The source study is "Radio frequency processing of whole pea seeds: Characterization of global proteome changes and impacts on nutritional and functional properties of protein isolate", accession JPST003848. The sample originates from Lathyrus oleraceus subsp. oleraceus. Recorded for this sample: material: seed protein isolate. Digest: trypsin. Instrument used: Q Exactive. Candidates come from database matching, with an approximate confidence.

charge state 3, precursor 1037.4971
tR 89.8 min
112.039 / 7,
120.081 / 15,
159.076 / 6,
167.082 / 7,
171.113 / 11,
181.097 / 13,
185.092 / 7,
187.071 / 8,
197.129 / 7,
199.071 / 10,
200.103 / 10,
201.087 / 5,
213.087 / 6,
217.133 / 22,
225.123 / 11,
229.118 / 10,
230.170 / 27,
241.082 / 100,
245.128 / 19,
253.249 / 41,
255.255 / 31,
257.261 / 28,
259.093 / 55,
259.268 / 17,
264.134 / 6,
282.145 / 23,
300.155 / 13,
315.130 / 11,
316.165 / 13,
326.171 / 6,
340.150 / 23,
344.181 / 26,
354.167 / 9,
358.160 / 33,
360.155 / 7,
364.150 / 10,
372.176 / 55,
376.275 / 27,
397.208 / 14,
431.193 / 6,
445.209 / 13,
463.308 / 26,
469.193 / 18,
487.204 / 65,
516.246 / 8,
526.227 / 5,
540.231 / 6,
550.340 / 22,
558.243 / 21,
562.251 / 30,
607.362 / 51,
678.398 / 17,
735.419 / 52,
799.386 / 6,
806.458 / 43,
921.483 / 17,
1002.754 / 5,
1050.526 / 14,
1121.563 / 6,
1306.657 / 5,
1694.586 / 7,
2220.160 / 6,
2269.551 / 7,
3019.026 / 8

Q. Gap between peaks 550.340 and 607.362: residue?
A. The gap comes to 57.022. The residue that fits is glycine (G), residue mass 57.021.

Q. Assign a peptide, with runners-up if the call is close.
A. [Acetyl]-SELDAQIPTTFDPFAEANAEDAGAGSSK[TMT6plex] (confident, 99%)

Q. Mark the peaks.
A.
mz,ion
120.081,immonium F
159.076,internal DA-CO
185.092,internal DP-CO
187.071,internal DA
200.103,internal AQ
201.087,internal AE
213.087,internal DP
217.133,internal PF-CO
229.118,internal LD
230.170,whole tag
241.082,b2-H2O
245.128,internal PF
259.093,b2
300.155,internal LDA
315.130,internal DAQ
316.165,internal PFA
340.150,internal ELD-H2O
344.181,a3
354.167,b3-H2O
358.160,internal ELD
360.155,internal FDP
364.150,internal TFD
372.176,b3
376.275,y1
431.193,internal DPFA
445.209,internal PFAE
463.308,y2
469.193,b4-H2O
487.204,b4
516.246,internal PFAEA
540.231,b5-H2O
550.340,y3
558.243,b5
562.251,internal PTTFD
607.362,y4
678.398,y5
735.419,y6
799.386,b7
806.458,y7
921.483,y8
1050.526,y9
1121.563,y10

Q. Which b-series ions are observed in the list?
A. b2, b3, b4, b5 and b7.

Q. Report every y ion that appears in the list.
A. y1, y2, y3, y4, y5, y6, y7, y8, y9 and y10.